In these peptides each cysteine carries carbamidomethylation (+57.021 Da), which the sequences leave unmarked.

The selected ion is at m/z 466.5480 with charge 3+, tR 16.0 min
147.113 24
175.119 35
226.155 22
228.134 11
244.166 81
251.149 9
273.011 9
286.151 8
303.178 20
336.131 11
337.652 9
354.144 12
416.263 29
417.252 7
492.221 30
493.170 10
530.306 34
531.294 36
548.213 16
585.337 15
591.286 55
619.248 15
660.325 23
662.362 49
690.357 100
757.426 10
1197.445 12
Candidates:
#1 ESHPDATEDLQR (0.99)
Mods: none; Elemental formula: C56H88N18O24; Monoisotopic mass: 1396.6219 Da; Share of listed intensity explained: 38%; Bond coverage: 7 of 11; Observed mass: 1396.622 Da; Termini: one end was not made by the enzyme; Stretches of unproven order: E1-S2, P4-T7
Ions assigned: y1 = 175.119, y2 = 303.178, y3 = 416.263, y4 = 531.294, y5 = 660.325, y10^2 = 591.286, b3 = 354.144, y2-17 = 286.151, b3-18 = 336.131, b5-18 = 548.213, b6-18 = 619.248

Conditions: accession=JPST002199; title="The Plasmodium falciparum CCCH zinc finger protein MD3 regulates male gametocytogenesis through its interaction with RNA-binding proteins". The sample: organism: Plasmodium falciparum. The digestion used trypsin. These are HCD spectra.